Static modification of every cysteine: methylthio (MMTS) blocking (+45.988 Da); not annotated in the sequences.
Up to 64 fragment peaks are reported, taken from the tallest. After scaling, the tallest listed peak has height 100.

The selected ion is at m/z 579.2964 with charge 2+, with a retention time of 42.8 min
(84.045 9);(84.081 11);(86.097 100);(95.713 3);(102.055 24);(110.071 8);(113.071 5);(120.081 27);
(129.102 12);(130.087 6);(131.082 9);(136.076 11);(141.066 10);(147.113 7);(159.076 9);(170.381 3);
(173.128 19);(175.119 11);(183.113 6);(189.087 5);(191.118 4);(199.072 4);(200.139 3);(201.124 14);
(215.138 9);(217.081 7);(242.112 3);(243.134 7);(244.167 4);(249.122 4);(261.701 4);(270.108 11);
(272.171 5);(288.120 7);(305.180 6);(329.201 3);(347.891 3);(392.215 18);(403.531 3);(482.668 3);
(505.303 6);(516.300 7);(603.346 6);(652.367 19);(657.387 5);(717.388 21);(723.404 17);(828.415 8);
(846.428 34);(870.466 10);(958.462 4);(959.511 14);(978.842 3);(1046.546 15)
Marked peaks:
* 84.045 = imm. E-H2O
* 84.081 = imm. K-NH3
* 86.097 = imm. L/I
* 102.055 = imm. E
* 120.081 = imm. F
* 129.102 = y1-H2O
* 130.087 = y1-NH3
* 131.082 = a2
* 141.066 = b2-H2O
* 147.113 = y1
* 159.076 = b2
* 173.128 = int(IS-CO)
* 183.113 = int(IS-H2O)
* 189.087 = int(SE-CO)
* 199.072 = int(SE-H2O)
* 201.124 = int(IS)
* 217.081 = int(SE)
* 270.108 = b3-H2O
* 288.120 = b3
* 305.180 = y3
* 392.215 = y4
* 505.303 = y5
* 652.367 = y6
* 723.404 = y7
* 870.466 = y8
Sequence: ASEFAFISGTK, probability 99%
Molecular formula: C53H80N12O17
Calculated mass: 1156.5764 Da
Precursor error: +1.6 ppm
Cleavages seen: 8 of 10
Protein: Bifunctional 3'-phosphoadenosine 5'-phosphosulfate synthase-like (LOC103517628, A0A3Q0JAI0)
Residues: 473-483
Measured neutral mass: 1156.578 Da

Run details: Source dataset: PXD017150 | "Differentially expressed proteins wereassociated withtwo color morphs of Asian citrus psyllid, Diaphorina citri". The sample is from Diaphorina citri. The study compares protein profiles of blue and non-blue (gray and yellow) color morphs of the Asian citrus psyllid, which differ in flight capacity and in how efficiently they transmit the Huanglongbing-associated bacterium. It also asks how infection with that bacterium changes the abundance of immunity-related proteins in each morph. Whole psyllids cryoground, TCA/acetone precipitation, urea/TEAB resuspension, DTT reduction, MMTS alkylation, trypsin digestion, MCX SPE cleanup; LC-MS/MS on a Q Exactive. The peptides result from digestion with trypsin. Source instrument: Q Exactive.